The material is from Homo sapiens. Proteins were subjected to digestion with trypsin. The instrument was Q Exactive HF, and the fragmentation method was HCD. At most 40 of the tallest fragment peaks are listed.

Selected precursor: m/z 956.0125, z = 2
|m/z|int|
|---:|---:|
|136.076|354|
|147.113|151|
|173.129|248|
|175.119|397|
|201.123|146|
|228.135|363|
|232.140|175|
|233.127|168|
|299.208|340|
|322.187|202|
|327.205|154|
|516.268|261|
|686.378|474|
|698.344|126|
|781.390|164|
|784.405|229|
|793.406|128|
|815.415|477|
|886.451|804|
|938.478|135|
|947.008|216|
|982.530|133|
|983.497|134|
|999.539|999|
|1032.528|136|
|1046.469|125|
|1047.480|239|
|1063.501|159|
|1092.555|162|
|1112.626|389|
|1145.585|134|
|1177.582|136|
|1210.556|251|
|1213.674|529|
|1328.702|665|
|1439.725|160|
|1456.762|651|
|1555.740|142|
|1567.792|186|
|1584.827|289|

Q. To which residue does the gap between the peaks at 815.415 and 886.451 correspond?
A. The two peaks differ by 71.036; this matches alanine (A), residue mass 71.037.

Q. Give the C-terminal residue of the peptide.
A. R = arginine.

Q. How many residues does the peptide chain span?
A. Number of residues: 17.

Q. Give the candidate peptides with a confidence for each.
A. IGGVQQDTILAEGLH[+57.0215]FR
ID confidence: good

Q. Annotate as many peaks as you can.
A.
* 999.54 = y(8)
* 886.45 = y(7)
* 1328.70 = y(11)
* 1456.76 = y(12)
* 1213.67 = y(10)
* 815.42 = y(6)
* 686.38 = y(5)
* 175.12 = y(1)
* 1112.63 = y(9)
* 228.14 = b(3)
* 299.21 = a(4)
* 1584.83 = y(13)
* 516.27 = y(3)
* 784.41 = y(13)-NH3(2+)
* 947.01 = p-H2O(2+)
* 322.19 = y(2)
* 1567.79 = y(13)-NH3
* 781.39 = b(8)-H2O
* 1439.73 = y(12)-NH3
* 327.21 = b(4)
* 698.34 = b(7)

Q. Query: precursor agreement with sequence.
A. Error +4.9 ppm vs. calculated m/z 956.0078.